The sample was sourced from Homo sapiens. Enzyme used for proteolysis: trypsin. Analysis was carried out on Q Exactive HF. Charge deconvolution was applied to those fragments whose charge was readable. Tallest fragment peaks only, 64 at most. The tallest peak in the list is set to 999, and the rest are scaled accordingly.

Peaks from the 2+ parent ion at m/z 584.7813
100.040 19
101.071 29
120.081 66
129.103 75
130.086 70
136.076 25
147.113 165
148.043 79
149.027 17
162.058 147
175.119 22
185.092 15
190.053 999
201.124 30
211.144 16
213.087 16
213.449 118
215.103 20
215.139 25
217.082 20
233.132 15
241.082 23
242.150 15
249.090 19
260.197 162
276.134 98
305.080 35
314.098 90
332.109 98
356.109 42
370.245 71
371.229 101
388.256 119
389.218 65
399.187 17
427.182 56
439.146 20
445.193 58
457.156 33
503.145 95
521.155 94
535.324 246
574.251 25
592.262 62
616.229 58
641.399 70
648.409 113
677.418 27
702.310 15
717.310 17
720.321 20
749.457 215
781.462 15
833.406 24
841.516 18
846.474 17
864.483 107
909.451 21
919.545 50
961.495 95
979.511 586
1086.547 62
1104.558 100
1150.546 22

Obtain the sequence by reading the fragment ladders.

With m/z 584.7813 and charge 2+, the precursor has a neutral mass of 1167.548 Da.

y-ion ladder, read starting at the C-terminus, from H2O plus a proton (19.018):
y1 147.113: +128.095 = K
y2 260.197: +113.084 = L/I
y3 388.256: +128.059 = Q
y4 535.324: +147.068 = F
y5 648.409: +113.085 = L/I
y6 749.457: +101.048 = T
y7 864.483: +115.026 = D
y8 979.511: +115.028 = D
Intact peptide (MH+) less the final y ion: 189.04 = M(+15.99) with the terminal +42.01

We read the b series from the N-terminus, starting from a proton (1.007):
b1 190.053: +189.046 = M(+15.99) with the terminal +42.01
b2 305.080: +115.027 = D
b4 521.155: +216.075 = maybe D + T, or E + S; order not shown

The peptide assignment is (+42.01)-M(+15.99)DDTLFQLK, for which the calculated mass is 1167.548 Da. The ladders do not distinguish L from I.

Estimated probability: 0.99
Peak annotations: 147.113 is y1, 260.197 is y2, 388.256 is y3, 535.324 is y4, 648.409 is y5, 749.457 is y6, 864.483 is y7, 979.511 is y8, 190.053 is b1, 305.080 is b2, 521.155 is b4, 129.103 is y1-H2O, 130.086 is y1-NH3, 370.245 is y3-H2O, 371.229 is y3-NH3, 846.474 is y7-H2O, 961.495 is y8-H2O, 241.082 is b2-CH4SO, 356.109 is b3-CH4SO, 457.156 is b4-CH4SO, 503.145 is b4-H2O, 616.229 is b5-H2O, 717.310 is b6-CH4SO, 162.058 is a1, 215.139 is internal TL, 217.082 is internal DT, 242.150 is internal QL, 276.134 is internal FQ, 314.098 is internal DDT-H2O, 332.109 is internal DDT, 389.218 is internal LFQ, 445.193 is internal DDTL, 101.071 is imm Q, 120.081 is imm F